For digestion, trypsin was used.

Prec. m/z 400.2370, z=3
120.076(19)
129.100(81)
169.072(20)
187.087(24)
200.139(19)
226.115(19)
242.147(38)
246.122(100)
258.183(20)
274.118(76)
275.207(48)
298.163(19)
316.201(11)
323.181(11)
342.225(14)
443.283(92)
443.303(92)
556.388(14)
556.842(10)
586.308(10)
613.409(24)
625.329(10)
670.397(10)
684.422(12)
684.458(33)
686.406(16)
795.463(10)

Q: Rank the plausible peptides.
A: SWIQAGLPAKK, near certain

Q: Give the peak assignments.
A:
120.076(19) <?>
129.100(81) <?>
169.072(20) <?>
187.087(24) <?>
200.139(19) <?>
226.115(19) <?>
242.147(38) <?>
246.122(100) <a2>
258.183(20) <y2-NH3>
274.118(76) <b2>
275.207(48) <y2>
298.163(19) <?>
316.201(11) <?>
323.181(11) <?>
342.225(14) <?>
443.283(92) <?>
443.303(92) <y4>
556.388(14) <y5>
556.842(10) <?>
586.308(10) <b5>
613.409(24) <y6>
625.329(10) <?>
670.397(10) <?>
684.422(12) <?>
684.458(33) <y7>
686.406(16) <?>
795.463(10) <y8-NH3>

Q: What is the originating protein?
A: Class V chitinase (ChiC, O81862), residues 241 to 251; the same sequence is also encoded elsewhere (other genes: 3).

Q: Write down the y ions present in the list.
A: y2, y4, y5, y6 and y7.

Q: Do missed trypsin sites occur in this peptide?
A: 1 in total, after K10.

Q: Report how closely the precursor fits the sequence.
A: Taking 400.2363 as the calculated m/z, the error equals +1.8 ppm.